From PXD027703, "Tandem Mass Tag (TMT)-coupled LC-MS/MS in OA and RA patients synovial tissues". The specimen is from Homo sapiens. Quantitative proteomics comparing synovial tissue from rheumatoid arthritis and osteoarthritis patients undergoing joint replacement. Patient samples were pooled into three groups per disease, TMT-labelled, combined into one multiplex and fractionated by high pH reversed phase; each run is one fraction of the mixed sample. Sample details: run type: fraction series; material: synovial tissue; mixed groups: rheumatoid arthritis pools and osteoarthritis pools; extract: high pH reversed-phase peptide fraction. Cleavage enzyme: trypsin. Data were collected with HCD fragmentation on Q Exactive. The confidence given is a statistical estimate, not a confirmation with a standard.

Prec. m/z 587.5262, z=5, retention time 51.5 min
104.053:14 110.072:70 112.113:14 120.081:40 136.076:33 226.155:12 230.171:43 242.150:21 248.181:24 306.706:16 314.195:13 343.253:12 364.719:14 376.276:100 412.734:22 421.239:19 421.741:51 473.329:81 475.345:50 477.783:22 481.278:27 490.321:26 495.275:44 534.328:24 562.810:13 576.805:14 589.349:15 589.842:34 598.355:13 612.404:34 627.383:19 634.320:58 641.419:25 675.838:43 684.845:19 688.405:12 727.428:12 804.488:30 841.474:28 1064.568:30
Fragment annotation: 376.276 [y1+ +K(+229.16)], 475.345 [y2+ +V], 612.404 [y3+ +H], 306.706 [y3++], 727.428 [y4+ +D], 841.474 [y5+ +N], 421.239 [y5++], 477.783 [y6++ +I], 534.328 [y7++ +L], 598.355 [y8++ +Q], 343.253 [b1+ +(+229.16)-L], 490.321 [b2+ +F], 627.383 [b3+ +H], 314.195 [b3++], 364.719 [b4++ +T], 421.741 [b5++ +N], 495.275 [b6++ +F], 576.805 [b7++ +Y], 634.320 [b8++ +D], 684.845 [b9++ +T], 589.349 [y8-H2O++], 589.842 [y8-NH3++], 412.734 [b5-H2O++], 675.838 [b9-H2O++], 242.150 [int(IQ)], 110.072 [immonium H], 120.081 [immonium F], 136.076 [immonium Y], 230.171 [intact tag]
Plausible peptides:
1. (+229.16)-LFHTNFYDTVGTIQLINDHVK(+229.16) (prob. 99%)
Modified residues: a TMT 6/10/11-plex tag on the N-terminus and a TMT 6/10/11-plex tag on K21
Chemical formula: C130[13C]8H211N31[15N]2O37
Monoisotopic mass: 2932.5853 Da
Mass error: +3.2 ppm
Bonds covered: 17 of 20
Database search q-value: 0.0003
Protein: Kallistatin (SERPINA4, P29622)
Position in protein: 167-187
Taxon: Homo sapiens
Measured neutral mass: 2932.595 Da
Stretches of unproven order: V10-I13